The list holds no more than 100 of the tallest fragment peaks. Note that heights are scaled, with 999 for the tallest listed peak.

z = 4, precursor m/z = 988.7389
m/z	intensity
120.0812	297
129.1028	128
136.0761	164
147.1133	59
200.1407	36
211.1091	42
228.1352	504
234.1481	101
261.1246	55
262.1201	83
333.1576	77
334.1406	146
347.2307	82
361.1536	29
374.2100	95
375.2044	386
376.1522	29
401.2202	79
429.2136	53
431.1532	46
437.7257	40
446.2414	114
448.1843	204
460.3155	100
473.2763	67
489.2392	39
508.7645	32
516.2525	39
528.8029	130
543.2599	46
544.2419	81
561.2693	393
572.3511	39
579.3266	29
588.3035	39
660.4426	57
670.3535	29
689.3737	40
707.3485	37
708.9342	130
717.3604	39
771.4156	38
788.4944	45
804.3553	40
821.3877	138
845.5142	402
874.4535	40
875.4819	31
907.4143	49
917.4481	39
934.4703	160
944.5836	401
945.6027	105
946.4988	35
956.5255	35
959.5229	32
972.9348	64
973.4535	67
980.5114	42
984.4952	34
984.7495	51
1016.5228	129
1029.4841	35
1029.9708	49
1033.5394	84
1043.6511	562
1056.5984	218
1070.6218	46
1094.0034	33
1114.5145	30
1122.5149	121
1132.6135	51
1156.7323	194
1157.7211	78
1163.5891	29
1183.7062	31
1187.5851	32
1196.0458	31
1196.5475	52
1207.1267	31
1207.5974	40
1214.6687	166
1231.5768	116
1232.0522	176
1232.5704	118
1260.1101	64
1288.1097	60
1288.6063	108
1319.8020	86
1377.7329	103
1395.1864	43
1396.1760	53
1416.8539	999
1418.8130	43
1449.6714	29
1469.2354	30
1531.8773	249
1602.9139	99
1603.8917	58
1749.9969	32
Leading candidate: AGLKEGNFGAAFGNVDENMLEGFALYGTPEEVVEKVK + a sodium ion in place of a proton (+21.982 Da) (site open) (confidence 90%)
Protein: 5,10-methylenetetrahydromethanopterin reductase (mer, Q6M159)
Position in protein: 249-285
Taxon: Methanococcus maripaludis
Explained peaks: 120.08 immonium F | 129.10 y1-H2O | 136.08 immonium Y | 147.11 y1 | 334.14 internal EGF | 429.21 b9-NH3++ | 437.73 b9++ | 448.18 internal EGNF | 508.76 b11++ | 528.80 y9++ | 579.33 y10++ | 670.35 b7 | 689.37 y12++ | 717.36 b15++ | 874.45 b9 | 907.41 b18++ | 972.93 b19++ | 984.50 p-NH3++++ | 984.75 p-NH3++++ 13C | 1016.52 b11 | 1029.48 b20++ | 1056.60 y9 | 1094.00 b21++ | 1122.51 b22++ | 1163.59 b12 | 1196.05 b23++ | 1196.55 b23++ 13C | 1214.67 y11 | 1231.58 b24++ | 1260.11 y22++ | 1288.11 b25++ | 1288.61 b25++ 13C | 1377.73 y12 | 1395.19 y25++

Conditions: Species listed for the study: Nitratidesulfovibrio vulgaris str. Hildenborough and Methanococcus maripaludis S2. Recorded for this sample: material: whole cells; medium: CCMA medium, anaerobic, 37 °C; time: stationary phase. Protease for the digest: trypsin. Recorded with HCD fragmentation (instrument: Orbitrap Exploris 480).